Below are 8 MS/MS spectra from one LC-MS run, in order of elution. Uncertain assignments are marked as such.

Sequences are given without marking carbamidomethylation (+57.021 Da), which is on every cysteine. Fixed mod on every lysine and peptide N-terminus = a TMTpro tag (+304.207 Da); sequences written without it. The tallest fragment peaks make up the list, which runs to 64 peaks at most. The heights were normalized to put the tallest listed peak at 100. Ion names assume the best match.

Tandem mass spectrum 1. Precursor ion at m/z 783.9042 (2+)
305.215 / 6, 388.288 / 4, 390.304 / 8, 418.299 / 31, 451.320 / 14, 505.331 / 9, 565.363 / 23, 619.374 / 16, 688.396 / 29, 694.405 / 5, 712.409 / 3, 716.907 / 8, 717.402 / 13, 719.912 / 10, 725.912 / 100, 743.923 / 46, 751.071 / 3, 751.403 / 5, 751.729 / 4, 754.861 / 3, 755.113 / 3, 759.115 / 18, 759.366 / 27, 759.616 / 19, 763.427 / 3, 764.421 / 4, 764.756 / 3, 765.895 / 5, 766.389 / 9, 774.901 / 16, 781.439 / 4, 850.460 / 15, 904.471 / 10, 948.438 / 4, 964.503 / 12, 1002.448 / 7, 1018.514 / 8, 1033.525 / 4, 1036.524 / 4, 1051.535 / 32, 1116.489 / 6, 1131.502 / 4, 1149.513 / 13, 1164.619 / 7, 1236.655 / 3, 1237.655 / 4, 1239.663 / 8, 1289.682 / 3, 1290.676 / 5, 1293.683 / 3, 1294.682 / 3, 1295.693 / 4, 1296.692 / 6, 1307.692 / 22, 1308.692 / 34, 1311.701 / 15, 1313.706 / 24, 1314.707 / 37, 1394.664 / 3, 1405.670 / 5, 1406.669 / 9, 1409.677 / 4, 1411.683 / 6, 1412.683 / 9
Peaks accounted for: 451.320 is y1 +K; 565.363 is y2 +N; 694.405 is y3 +E; 781.439 is y4 +S; 948.438 is y5 +S[+79.9663]; 1149.513 is y7 +SN; 418.299 is b1 +L; 505.331 is b2 +S; 619.374 is b3 +N; 1002.448 is b6 +S[+79.9663]SE; 1116.489 is b7 +N; 763.427 is y4-H2O; 850.460 is y5-H3PO4; 964.503 is y6-H3PO4; 1051.535 is y7-H3PO4; 1131.502 is y7-H2O; 688.396 is b4-H3PO4; 904.471 is b6-H3PO4; 1018.514 is b7-H3PO4; 390.304 is a1; 774.901 is parent-H2O²⁺; 305.215 is cleaved tag
Peptide candidates: {"LSNS[+79.9663]SENK": "95%"}
Calculated monoisotopic mass: 1565.7947 Da
Explained intensity: 35%
Backbone bonds with an ion: 7 of 7
Observed mass: 1565.794 Da
Order not shown by the fragments: none

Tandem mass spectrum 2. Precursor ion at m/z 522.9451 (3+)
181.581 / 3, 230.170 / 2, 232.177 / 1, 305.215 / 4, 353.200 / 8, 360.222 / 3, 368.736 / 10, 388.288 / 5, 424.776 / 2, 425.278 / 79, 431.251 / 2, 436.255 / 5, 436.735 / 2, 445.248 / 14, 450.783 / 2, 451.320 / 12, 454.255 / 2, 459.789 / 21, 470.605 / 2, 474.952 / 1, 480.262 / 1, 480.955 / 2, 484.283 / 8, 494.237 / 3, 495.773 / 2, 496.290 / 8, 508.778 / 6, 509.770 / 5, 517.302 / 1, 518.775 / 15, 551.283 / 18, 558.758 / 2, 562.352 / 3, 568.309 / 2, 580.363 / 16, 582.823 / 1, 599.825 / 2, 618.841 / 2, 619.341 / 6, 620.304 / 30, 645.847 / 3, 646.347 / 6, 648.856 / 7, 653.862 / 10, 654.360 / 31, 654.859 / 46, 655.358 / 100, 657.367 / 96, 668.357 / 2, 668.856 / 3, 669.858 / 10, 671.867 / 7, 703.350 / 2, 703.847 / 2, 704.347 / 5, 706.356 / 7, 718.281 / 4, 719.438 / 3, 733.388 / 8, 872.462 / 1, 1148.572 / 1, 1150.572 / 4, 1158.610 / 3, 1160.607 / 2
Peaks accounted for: 451.320 is y1 +K; 580.363 is y2 +E; 368.736 is y3²⁺ +R; 425.278 is y4²⁺ +I; 508.778 is y5²⁺ +S[+79.9663]; 436.255 is b1 +M; 551.283 is b2 +D; 718.281 is b3 +S[+79.9663]; 494.237 is b5²⁺ +IR; 558.758 is b6²⁺ +E; 562.352 is y2-H2O; 719.438 is y3-NH3; 360.222 is y3-NH3²⁺; 459.789 is y5-H3PO4²⁺; 517.302 is y6-H3PO4²⁺; 620.304 is b3-H3PO4; 733.388 is b4-H3PO4; 445.248 is b5-H3PO4²⁺; 509.770 is b6-H3PO4²⁺; 305.215 is cleaved tag
Peptide candidates: {"MDS[+79.9663]IREK": "99%"}
Calculated monoisotopic mass: 1565.8134 Da
Explained intensity: 36%
Backbone bonds with an ion: 6 of 6
Observed mass: 1565.813 Da
Order not shown by the fragments: none

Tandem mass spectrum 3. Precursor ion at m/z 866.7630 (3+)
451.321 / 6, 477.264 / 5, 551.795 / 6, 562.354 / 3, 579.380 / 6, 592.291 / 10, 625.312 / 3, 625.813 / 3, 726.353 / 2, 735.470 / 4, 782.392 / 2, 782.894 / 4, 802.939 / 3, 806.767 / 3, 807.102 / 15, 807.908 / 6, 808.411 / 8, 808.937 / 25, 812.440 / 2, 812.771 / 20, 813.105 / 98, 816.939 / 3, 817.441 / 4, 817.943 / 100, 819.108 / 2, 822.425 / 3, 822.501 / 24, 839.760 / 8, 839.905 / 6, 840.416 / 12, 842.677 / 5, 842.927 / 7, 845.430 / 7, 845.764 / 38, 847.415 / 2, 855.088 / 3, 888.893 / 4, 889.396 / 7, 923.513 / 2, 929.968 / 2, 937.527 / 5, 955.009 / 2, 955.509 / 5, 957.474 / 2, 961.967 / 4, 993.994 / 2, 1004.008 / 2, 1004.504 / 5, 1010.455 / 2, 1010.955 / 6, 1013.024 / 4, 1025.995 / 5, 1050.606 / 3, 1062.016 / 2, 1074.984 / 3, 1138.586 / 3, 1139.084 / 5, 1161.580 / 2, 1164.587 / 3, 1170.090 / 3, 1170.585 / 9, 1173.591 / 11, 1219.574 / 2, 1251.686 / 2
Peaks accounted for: 451.321 is y1 +K; 579.380 is y2 +Q; 735.470 is y4 +GV; 822.501 is y5 +S; 937.527 is y6 +D; 1050.606 is y7 +I; 1251.686 is y9 +SN; 1004.008 is y15²⁺; 477.264 is b2 +GD; 592.291 is b3 +D; 888.893 is b13²⁺; 1010.455 is b16²⁺ +SGV; 562.354 is y2-NH3; 955.009 is y15-H3PO4²⁺; 551.795 is b8-H3PO4²⁺; 625.312 is b9-H3PO4²⁺; 782.392 is b12-H3PO4²⁺; 839.905 is b13-H3PO4²⁺; 845.430 is parent-CH4SO³⁺; 625.813 is b9-H3PO4²⁺ iso1; 782.894 is b12-H3PO4²⁺ iso1; 889.396 is b13²⁺ iso1
Peptide candidates: {"GDDITRAS[+79.9663]M[+15.9949]SNIDSGVQK": "60%", "GDDIT[+79.9663]RASM[+15.9949]SNIDSGVQK": "35%"}
The fragments leave the site open.
Observed mass: 2597.267 Da

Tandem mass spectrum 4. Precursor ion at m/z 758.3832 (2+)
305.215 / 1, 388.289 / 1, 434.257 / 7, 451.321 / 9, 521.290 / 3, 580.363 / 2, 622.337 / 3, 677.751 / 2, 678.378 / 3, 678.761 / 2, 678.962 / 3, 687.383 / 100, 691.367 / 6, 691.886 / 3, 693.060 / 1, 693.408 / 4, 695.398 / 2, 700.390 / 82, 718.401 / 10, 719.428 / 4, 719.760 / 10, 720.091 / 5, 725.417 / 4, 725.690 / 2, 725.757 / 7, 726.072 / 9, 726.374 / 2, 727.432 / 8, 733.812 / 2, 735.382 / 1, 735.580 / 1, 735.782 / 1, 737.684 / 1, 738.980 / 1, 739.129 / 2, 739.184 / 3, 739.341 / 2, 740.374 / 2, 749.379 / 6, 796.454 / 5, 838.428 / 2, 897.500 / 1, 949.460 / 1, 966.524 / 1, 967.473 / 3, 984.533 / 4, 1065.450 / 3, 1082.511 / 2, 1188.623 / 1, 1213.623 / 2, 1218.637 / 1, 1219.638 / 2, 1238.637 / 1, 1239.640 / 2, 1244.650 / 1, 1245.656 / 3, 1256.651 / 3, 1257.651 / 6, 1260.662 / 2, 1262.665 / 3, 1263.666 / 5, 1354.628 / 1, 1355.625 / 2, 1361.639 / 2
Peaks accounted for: 451.321 is y1 +K; 580.363 is y2 +E; 727.432 is y3 +F; 1082.511 is y6 +STS[+79.9663]; 434.257 is b1 +E; 521.290 is b2 +S; 622.337 is b3 +T; 1065.450 is b6 +S[+79.9663]FE; 796.454 is y4-H3PO4; 897.500 is y5-H3PO4; 984.533 is y6-H3PO4; 838.428 is b5-H3PO4; 967.473 is b6-H3PO4; 749.379 is parent-H2O²⁺; 305.215 is cleaved tag
Peptide candidates: {"ESTS[+79.9663]FEK": "99%"}
Calculated monoisotopic mass: 1514.7515 Da
Explained intensity: 15%
Backbone bonds with an ion: 6 of 6
Observed mass: 1514.752 Da
Order not shown by the fragments: none

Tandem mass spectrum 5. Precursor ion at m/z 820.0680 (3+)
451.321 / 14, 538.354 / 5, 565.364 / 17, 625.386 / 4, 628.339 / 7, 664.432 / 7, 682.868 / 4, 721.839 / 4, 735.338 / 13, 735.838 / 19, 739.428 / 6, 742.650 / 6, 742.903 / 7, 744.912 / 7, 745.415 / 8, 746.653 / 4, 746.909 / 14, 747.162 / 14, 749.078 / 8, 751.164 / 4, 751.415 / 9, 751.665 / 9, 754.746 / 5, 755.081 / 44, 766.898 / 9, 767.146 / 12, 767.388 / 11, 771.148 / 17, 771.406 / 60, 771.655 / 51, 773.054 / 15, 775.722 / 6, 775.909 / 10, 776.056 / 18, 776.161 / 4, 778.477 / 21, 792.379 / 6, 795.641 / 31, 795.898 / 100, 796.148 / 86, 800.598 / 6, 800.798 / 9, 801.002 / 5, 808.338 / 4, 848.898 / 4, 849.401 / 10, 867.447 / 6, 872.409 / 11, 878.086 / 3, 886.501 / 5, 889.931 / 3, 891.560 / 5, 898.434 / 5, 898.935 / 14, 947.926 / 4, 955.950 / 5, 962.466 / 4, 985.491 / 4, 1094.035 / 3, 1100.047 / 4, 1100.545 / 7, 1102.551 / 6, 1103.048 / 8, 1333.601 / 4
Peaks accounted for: 451.321 is y1 +K; 565.364 is y2 +N; 664.432 is y3 +V; 778.477 is y4 +N; 891.560 is y5 +I; 628.339 is b3 +HAD; 872.409 is b5 +ED; 985.491 is b6 +I; 744.912 is y10-H3PO4²⁺; 735.338 is b10-H3PO4²⁺; 848.898 is b12-H3PO4²⁺; 898.434 is b13-H3PO4²⁺; 735.838 is b10-H3PO4²⁺ iso1; 745.415 is y10-H3PO4²⁺ iso1
Peptide candidates: {"HADEDIYS[+79.9663]DHINVNK": "90%"}
Calculated monoisotopic mass: 2457.1823 Da
Explained intensity: 17%
Backbone bonds with an ion: 8 of 14
Observed mass: 2457.182 Da
Order not shown by the fragments: H1-D3, E4-D5, Y7-H10

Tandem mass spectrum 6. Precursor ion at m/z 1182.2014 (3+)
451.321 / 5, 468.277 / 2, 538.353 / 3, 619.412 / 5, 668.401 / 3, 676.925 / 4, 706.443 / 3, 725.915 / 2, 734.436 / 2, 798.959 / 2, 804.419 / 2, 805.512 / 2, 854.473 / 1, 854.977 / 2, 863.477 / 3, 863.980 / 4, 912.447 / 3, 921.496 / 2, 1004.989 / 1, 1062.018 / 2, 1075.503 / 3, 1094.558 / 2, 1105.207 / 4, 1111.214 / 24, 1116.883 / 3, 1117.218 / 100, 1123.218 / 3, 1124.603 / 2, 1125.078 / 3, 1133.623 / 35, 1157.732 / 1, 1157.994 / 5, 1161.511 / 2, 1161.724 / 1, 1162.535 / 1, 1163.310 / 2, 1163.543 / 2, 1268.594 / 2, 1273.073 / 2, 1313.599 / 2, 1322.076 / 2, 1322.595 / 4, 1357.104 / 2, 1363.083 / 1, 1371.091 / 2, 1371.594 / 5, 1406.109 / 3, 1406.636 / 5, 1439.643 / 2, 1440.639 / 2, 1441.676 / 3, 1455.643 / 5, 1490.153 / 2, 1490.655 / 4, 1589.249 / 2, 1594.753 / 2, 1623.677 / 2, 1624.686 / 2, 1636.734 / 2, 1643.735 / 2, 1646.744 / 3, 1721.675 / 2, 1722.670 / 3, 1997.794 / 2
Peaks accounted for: 451.321 is y1 +K; 538.353 is y2 +S; 804.419 is y4 +S[+79.9663]V; 668.401 is y6²⁺ +KV; 725.915 is y7²⁺ +D; 468.277 is b1 +Y; 912.447 is b5; 1075.503 is b6 +Y; 1162.535 is b7 +S; 1439.643 is b9 +YN; 1721.675 is b11 +S[+79.9663]D; 1371.091 is b17²⁺; 619.412 is y3-H2O; 706.443 is y4-H3PO4; 805.512 is y5-H3PO4; 676.925 is y7-H3PO4²⁺; 734.436 is y8-H3PO4²⁺; 798.959 is y9-H3PO4²⁺; 863.477 is y10-H3PO4²⁺; 1623.677 is b11-H3PO4; 863.980 is y10-H3PO4²⁺ iso1; 1163.543 is b7 iso1; 1371.594 is b17²⁺ iso1; 1440.639 is b9 iso1; 1624.686 is b11-H3PO4 iso1; 1722.670 is b11 iso1
Peptide candidates: {"YNNSEYSYNS[+79.9663]DEEDDKVS[+79.9663]VSK": "75%", "YNNSEYSY[+79.9663]NSDEEDDKVS[+79.9663]VSK": "10%", "YNNSEYSYNS[+79.9663]DEEDDKVSVS[+79.9663]K": "10%"}
The fragments leave the site open.
Observed mass: 3543.582 Da

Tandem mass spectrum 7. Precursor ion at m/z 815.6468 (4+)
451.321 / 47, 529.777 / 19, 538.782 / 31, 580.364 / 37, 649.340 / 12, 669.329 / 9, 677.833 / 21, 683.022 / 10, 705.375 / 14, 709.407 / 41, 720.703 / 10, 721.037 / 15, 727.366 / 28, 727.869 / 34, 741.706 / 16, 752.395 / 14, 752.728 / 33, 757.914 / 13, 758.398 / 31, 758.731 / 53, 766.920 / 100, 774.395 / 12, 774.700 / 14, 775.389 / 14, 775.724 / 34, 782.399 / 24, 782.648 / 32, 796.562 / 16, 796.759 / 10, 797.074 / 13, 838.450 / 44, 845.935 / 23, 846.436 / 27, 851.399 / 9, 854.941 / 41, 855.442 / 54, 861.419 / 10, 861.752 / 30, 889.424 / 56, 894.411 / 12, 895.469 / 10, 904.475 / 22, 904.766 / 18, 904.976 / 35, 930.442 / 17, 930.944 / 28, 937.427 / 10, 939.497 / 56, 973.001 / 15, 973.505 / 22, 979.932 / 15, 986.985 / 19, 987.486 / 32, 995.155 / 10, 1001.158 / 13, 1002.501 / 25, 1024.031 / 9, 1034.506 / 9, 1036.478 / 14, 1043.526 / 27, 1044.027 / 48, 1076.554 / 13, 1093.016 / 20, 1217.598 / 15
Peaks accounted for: 451.321 is y1 +K; 580.364 is y2 +E; 709.407 is y3 +E; 838.450 is y4 +E; 939.497 is y5 +T; 1076.554 is y6 +H; 538.782 is y6²⁺; 854.941 is y11²⁺; 904.475 is y12²⁺ +V; 973.001 is y13²⁺ +H; 720.703 is y15³⁺ +NT; 758.398 is y16³⁺ +I; 705.375 is b4; 529.777 is y6-H2O²⁺; 845.935 is y11-H2O²⁺; 846.436 is y11-NH3²⁺; 895.469 is y12-H2O²⁺; 774.395 is b5-H3PO4; 889.424 is b6-H3PO4; 1002.501 is b7-H3PO4; 1217.598 is b9-H3PO4; 677.833 is b10-H3PO4²⁺; 727.366 is b11-H3PO4²⁺; 930.442 is b14-H3PO4²⁺; 986.985 is b15-H3PO4²⁺; 1043.526 is b16-H3PO4²⁺; 721.037 is y15³⁺ iso1; 727.869 is b11-H3PO4²⁺ iso1; 758.731 is y16³⁺ iso1; 855.442 is y11²⁺ iso1; 904.976 is y12²⁺ iso1; 930.944 is b14-H3PO4²⁺ iso1; 973.505 is y13²⁺ iso1; 987.486 is b15-H3PO4²⁺ iso1; 1044.027 is b16-H3PO4²⁺ iso1
Peptide candidates: {"GEVDS[+79.9663]DINTHVYNEIIHTEEEK": "98%"}
Calculated monoisotopic mass: 3258.5579 Da
Explained intensity: 65%
Backbone bonds with an ion: 12 of 21
Observed mass: 3258.558 Da
Order not shown by the fragments: G1-D4, S5-D6, N8-T9, Y12-I16

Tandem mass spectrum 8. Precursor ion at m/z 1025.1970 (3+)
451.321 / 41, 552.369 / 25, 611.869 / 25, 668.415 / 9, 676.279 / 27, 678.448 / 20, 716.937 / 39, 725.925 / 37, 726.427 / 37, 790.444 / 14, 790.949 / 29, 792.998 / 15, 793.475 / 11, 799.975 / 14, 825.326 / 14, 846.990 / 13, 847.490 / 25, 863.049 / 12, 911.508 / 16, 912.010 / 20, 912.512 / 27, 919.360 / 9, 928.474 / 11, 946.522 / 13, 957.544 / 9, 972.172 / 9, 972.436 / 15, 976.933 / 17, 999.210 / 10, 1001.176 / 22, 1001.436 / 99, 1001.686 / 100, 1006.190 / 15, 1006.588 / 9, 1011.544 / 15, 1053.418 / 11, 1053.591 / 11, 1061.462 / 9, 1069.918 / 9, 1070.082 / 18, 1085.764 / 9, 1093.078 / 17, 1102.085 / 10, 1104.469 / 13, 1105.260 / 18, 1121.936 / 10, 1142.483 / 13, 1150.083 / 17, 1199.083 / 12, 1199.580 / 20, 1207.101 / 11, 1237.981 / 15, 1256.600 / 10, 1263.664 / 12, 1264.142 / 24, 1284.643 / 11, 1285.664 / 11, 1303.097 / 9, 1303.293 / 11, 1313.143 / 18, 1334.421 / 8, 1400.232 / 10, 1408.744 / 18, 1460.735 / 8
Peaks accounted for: 451.321 is y1 +K; 678.448 is y3 +NI; 793.475 is y4 +D; 611.869 is b5²⁺; 668.415 is b6²⁺ +I; 725.925 is b7²⁺ +D; 790.444 is b8²⁺ +E; 846.990 is b9²⁺ +I; 911.508 is b10²⁺ +E; 726.427 is b7²⁺ iso1; 847.490 is b9²⁺ iso1; 912.010 is b10²⁺ iso1; 912.512 is b10²⁺ iso2
Peptide candidates: {"IKEENIDEIES[+79.9663]EYDNIK": "50%", "IKEENIDEIESEY[+79.9663]DNIK": "45%"}
The fragments leave the site open.
Observed mass: 3072.569 Da

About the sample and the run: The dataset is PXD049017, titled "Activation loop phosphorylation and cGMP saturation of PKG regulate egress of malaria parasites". Taxonomy: Plasmodium falciparum 3D7. The study examines how stimulation loop phosphorylation (T695) and cGMP binding regulate the Plasmodium falciparum cGMP-dependent protein kinase PKG during egress. Schizonts from a PKG-GFP control line and rapamycin-treated T695A and T695E mutant lines were synchronised with compound 2, released for 15 minutes, and profiled by TMTpro 18-plex phosphoproteomics. All conditions are mixed in each run. Experimental condition: strain: 3D7; material: schizonts; treatment: compound 2 for 2 h then washout for 15 min; extract: phosphopeptides (SMOAC TiO2 and Fe-NTA), high pH reversed-phase fraction; tmt mix: PKG-GFP control, pkg T695A and pkg T695E lines (rapamycin treated), 3 biological x 2 technical replicates; fraction: 4. Proteolysis: trypsin. MS instrument: Orbitrap Eclipse | fragmentation: CID.